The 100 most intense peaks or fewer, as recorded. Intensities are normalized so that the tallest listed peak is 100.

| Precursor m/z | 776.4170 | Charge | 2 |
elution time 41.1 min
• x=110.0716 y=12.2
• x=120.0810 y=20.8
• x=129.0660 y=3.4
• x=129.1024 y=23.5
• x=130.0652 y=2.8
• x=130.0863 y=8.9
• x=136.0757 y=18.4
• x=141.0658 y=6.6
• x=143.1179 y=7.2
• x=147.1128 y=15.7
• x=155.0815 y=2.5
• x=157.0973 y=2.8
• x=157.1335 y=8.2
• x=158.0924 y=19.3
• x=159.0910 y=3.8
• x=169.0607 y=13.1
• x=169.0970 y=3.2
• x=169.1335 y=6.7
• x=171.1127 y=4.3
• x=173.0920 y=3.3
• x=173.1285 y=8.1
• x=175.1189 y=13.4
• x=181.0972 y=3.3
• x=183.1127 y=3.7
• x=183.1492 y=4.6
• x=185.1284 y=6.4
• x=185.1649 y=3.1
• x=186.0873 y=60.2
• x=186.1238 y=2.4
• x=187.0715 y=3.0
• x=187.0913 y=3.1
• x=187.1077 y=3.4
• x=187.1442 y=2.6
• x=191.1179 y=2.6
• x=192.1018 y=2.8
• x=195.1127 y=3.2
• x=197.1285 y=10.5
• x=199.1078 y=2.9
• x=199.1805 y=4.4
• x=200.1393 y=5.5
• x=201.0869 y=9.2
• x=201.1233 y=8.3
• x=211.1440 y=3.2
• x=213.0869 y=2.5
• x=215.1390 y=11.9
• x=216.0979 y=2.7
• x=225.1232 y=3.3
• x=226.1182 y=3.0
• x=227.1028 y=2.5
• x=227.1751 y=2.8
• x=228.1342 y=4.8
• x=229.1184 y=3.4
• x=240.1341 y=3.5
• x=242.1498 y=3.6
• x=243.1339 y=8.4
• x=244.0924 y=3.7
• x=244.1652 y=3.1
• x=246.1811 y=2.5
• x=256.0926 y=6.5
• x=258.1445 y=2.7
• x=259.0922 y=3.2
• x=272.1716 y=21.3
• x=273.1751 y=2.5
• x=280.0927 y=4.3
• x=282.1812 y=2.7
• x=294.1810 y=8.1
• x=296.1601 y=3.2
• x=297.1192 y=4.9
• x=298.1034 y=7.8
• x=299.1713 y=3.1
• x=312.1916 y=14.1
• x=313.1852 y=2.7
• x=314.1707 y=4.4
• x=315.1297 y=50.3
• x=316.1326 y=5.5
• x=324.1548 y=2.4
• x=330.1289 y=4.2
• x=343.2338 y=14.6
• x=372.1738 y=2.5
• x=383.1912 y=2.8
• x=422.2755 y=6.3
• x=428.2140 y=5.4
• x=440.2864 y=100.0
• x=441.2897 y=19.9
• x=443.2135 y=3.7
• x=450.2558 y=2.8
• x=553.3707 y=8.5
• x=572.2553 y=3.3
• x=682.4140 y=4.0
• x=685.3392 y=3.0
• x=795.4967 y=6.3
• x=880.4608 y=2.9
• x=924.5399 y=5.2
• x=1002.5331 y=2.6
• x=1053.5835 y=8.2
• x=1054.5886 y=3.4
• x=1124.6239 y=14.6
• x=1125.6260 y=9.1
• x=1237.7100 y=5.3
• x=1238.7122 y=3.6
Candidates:
1. NAEIAEELELPPVK, 0.99
Theoretical neutral mass: 1550.8192 Da; Precursor mass error: +0.2 ppm; Matched intensity: 66%; Backbone bonds with an ion: 12 of 13; Protein's organism: Aliivibrio salmonicida; Precursor neutral mass: 1550.819 Da; Residues the ladder does not order: N1-A2
Annotation: 440.2864 is y4, 186.0873 is b2, 315.1297 is b3, 129.1024 is y1-H2O, 441.2897 is y4 13C, 158.0924 is a2, 147.1128 is y1, 343.2338 is y3, 1124.6239 is y10, 169.0607 is b2-NH3, 215.1390 is int. EI-CO, 197.1285 is int. PV, 201.0869 is int. AE, 1125.6260 is y10 13C, 130.0863 is y1-NH3, 553.3707 is y5, 243.1339 is int. EI, 157.1335 is int. IA-CO, 1053.5835 is y9, 294.1810 is int. PPV, 298.1034 is b3-NH3, 169.1335 is int. PV-CO, 185.1284 is int. IA, 795.4967 is y7, 422.2755 is y4-H2O, 316.1326 is b3 13C, 428.2140 is b4, 1237.7100 is y11, 924.5399 is y8, 297.1192 is b3-H2O, 183.1492 is int. LP-CO, 314.1707 is int. AEI, 330.1289 is int. AEE, 682.4140 is y6, 443.2135 is int. EIAE, 1238.7122 is y11 13C, 1054.5886 is y9 13C, 225.1232 is int. EI-H2O, 173.0920 is int. AE-CO, 211.1440 is int. LP, 296.1601 is int. AEI-H2O, 195.1127 is int. PP, 259.0922 is int. EE, 187.0913 is b2 13C, 246.1811 is y2, 372.1738 is int. EEL

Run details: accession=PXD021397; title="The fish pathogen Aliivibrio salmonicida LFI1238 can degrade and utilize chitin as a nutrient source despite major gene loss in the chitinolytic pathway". The sample analysed here came from Aliivibrio salmonicida LFI1238. Cultures in minimal medium with 1% beta-chitin harvested at mid-exponential phase; supernatant, pellet and chitin-bound fractions; BugBuster lysis, TCA precipitation, short SDS-gel cleanup, in-gel trypsin digestion, C18 ZipTip; label-free LC-MS/MS on Q Exactive. Experimental condition: strain: LFI1238; medium: minimal medium with 1% beta-chitin as sole carbon source; time: mid-exponential phase. The sample was digested using trypsin. Spectra from Q Exactive, fragmentation method HCD.